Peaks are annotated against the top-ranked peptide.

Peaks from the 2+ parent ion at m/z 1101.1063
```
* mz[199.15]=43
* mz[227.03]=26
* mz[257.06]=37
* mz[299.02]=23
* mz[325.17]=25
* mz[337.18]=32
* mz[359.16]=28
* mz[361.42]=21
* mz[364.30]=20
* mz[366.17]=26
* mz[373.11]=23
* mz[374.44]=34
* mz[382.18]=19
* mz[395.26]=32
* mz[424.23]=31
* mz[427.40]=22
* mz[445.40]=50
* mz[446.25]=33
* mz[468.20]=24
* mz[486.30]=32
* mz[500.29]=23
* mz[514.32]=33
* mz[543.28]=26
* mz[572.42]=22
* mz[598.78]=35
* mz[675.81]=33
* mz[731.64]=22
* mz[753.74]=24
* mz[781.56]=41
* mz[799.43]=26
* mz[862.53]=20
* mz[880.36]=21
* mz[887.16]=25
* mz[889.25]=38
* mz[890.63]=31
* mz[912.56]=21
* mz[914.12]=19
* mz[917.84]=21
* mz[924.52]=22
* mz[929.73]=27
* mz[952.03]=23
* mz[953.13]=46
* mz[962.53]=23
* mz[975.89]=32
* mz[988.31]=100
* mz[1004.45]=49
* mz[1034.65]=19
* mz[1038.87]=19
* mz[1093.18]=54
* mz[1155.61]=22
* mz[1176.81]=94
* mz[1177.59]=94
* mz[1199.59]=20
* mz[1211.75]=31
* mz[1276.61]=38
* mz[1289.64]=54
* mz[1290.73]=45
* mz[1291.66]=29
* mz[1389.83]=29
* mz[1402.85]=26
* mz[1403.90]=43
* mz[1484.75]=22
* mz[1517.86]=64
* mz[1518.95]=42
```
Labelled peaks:
374.44	y3
445.40	y4
889.25	y8
1004.45	y9
1176.81	y11
1289.64	y12
1402.85	y13
1517.86	y14
988.31	y19++
227.03	b2
514.32	b5
799.43	b8
912.56	b9
781.56	b8-H2O
199.15	a2
486.30	a5
543.28	a6
427.40	b4 or y4-H2O
1290.73	y12 isotope
1518.95	y14 isotope
Likeliest peptide: ILAESGLDLITADTLTEAARK (firm, 99%)
Modified residues: none
Monoisotopic mass: 2200.1951 Da
Explained intensity: 41%
Cleavages seen: 10 of 20
Species: Methylorubrum extorquens
Neutral mass: 2200.198 Da
Order not shown by the fragments: A3-S5, G6-L7, T11-A12, T14-E17, A19-K21

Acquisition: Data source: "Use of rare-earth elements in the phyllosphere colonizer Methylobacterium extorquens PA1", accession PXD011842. Sampled organism(s): Methylorubrum extorquens PA1. Sample details: strain: PA1; material: bacterial cells. The digesting enzyme was trypsin. The fragmentation method was HCD, and the measurements were made on Orbitrap Fusion. MS2 resolution: low (0.5 m/z tolerance).